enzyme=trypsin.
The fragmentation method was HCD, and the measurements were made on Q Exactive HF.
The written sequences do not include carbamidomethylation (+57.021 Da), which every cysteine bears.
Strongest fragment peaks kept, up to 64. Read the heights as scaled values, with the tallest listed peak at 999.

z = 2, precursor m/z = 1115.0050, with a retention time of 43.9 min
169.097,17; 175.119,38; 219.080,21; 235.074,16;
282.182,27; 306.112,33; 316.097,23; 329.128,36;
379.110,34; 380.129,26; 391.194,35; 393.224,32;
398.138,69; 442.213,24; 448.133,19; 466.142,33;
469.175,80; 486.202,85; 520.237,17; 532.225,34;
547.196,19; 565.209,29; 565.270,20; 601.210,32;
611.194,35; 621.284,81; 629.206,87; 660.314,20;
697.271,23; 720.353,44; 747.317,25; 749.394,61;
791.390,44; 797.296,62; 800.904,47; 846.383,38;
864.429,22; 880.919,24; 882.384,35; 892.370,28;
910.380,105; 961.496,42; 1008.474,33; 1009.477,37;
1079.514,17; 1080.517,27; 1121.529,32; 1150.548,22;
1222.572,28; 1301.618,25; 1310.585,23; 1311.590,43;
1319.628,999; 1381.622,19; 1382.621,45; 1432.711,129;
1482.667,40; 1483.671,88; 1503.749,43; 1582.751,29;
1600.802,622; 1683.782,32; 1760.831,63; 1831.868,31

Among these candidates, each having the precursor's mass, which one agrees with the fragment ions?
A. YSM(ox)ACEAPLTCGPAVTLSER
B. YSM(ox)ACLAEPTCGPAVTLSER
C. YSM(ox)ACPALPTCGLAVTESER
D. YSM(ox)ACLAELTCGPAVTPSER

Candidate C.

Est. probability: 99%
Peak labels: 169.097 PA internal | 175.119 y1 | 219.080 M(ox)A internal | 235.074 SM(ox) internal | 282.182 PAL internal | 306.112 SM(ox)A internal | 329.128 ACP internal | 379.110 M(ox)AC internal | 380.129 b3-H2O | 391.194 y3 | 398.138 b3 | 442.213 CPAL internal | 466.142 SM(ox)AC internal | 469.175 b4 | 520.237 y4 | 565.209 b5-CH4SO | 601.210 a5 | 611.194 b5-H2O | 621.284 y5 | 629.206 b5 | 660.314 y12 2+ | 720.353 y6 | 791.390 y7 | 797.296 b7 | 800.904 y15 2+ | 846.383 b8-CH4SO | 880.919 y16 2+ | 882.384 a8 | 892.370 b8-H2O | 910.380 b8 | 961.496 y9 | 1121.529 y10 | 1222.572 y11 | 1301.618 y12-H2O | 1319.628 y12 | 1432.711 y13 | 1503.749 y14 | 1600.802 y15 | 1760.831 y16 | 1831.868 y17